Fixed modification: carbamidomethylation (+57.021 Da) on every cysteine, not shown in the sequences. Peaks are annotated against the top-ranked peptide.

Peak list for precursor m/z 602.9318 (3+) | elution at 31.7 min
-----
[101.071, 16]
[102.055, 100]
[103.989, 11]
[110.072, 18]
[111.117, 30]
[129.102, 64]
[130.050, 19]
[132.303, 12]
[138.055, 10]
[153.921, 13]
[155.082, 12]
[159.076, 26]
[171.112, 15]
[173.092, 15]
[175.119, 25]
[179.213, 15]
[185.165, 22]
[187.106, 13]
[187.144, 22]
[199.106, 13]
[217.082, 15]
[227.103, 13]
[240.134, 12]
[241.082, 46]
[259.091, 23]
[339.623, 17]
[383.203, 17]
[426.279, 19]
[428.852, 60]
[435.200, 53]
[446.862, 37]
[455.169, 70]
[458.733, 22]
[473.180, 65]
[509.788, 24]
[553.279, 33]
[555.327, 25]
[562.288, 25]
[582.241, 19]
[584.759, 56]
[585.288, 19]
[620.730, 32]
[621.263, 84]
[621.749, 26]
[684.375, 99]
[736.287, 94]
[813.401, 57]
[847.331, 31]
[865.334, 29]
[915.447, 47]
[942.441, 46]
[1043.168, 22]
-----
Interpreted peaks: imm E = 102.055, y1-H2O = 130.050, b4 = 426.279, y3 = 435.200, b5 = 555.327, b10-H2O^2 = 584.759, y5 = 621.263, b6 = 684.375, y6 = 736.287, b7 = 813.401, y7-H2O = 847.331, y7 = 865.334, b8 = 942.441
Proposed sequence: IRGVEEEEEDGEMRE
Assignment confidence: secure
Monoisotopic mass: 1805.7738 Da
Error: -0.1 ppm
Cleavages seen: 8 of 14
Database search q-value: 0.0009
From protein: Small nuclear ribonucleoprotein F (Snrpf, P62307)
Protein positions: 72-86
Stretches of unproven order: I1-V4, G11-E12, M13-E15

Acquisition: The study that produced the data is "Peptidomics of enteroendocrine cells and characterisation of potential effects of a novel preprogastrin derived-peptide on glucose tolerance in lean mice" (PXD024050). The origin of the sample is Mus musculus. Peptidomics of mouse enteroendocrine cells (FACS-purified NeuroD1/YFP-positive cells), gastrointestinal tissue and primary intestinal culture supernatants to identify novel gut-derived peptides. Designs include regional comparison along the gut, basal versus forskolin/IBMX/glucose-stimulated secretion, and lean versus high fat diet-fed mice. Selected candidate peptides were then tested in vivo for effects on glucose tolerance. The spectra come from peptides that were not subjected to protease digestion. MS used: Q Exactive.